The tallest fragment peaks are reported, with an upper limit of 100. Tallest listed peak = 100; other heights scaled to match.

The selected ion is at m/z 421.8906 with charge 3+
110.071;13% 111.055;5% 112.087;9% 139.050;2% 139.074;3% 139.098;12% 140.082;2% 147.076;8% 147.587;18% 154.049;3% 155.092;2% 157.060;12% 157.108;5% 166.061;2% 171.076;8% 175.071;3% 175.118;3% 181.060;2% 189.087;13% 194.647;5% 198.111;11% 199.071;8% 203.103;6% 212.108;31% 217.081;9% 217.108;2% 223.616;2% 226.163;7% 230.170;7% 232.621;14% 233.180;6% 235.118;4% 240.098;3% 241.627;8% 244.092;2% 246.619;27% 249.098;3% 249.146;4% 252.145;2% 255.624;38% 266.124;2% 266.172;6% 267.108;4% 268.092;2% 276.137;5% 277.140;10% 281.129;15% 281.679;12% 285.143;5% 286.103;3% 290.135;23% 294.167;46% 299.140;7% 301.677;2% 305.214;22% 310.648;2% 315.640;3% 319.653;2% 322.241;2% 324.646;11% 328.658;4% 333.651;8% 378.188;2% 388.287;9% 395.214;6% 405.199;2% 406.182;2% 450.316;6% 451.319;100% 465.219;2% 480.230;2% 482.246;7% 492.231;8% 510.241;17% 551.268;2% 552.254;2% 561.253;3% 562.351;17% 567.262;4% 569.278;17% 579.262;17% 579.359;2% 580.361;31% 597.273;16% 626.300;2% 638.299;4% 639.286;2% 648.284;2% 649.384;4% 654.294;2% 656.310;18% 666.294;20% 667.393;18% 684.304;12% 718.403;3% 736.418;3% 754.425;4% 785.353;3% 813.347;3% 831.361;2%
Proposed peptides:
1. RHESSSEK[+304.2071] (confident, 98%)
Share of listed intensity explained: 75%
Bonds covered: 6 of 7
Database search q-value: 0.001
From protein: Filaggrin (FLG, P20930)
Measured neutral mass: 1262.650 Da
Matched peaks: [(110.071, "imm. H"), (112.087, "imm. R-NH3"), (139.074, "b2-NH3(2+)"), (147.076, "int(SS-CO)"), (147.587, "b2(2+)"), (157.060, "int(SS-H2O)"), (175.071, "int(SS)"), (189.087, "int(ES-CO)"), (199.071, "int(ES-H2O)"), (203.103, "b3-H2O(2+)"), (212.108, "b3(2+)"), (217.081, "int(ES)"), (226.163, "y1(2+)"), (246.619, "b4-H2O(2+)"), (249.098, "int(HE-H2O)"), (255.624, "b4(2+)"), (266.172, "a2"), (267.108, "int(HE)"), (277.140, "b2-NH3"), (281.679, "y2-H2O(2+)"), (290.135, "b5-H2O(2+)"), (294.167, "b2"), (299.140, "b5(2+)"), (305.214, "cleaved tag"), (333.651, "b6-H2O(2+)"), (395.214, "a3"), (405.199, "b3-H2O"), (406.182, "b3-NH3"), (451.319, "y1"), (482.246, "a4"), (492.231, "b4-H2O"), (510.241, "b4"), (562.351, "y2-H2O"), (569.278, "a5"), (579.262, "b5-H2O"), (580.361, "y2"), (597.273, "b5"), (649.384, "y3-H2O"), (656.310, "a6"), (666.294, "b6-H2O"), (667.393, "y3"), (684.304, "b6"), (736.418, "y4-H2O"), (754.425, "y4"), (785.353, "a7"), (813.347, "b7")]

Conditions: Biological source: Homo sapiens. Proteolysis was carried out with trypsin. Fragmentation by HCD; spectra measured on Orbitrap Exploris 480.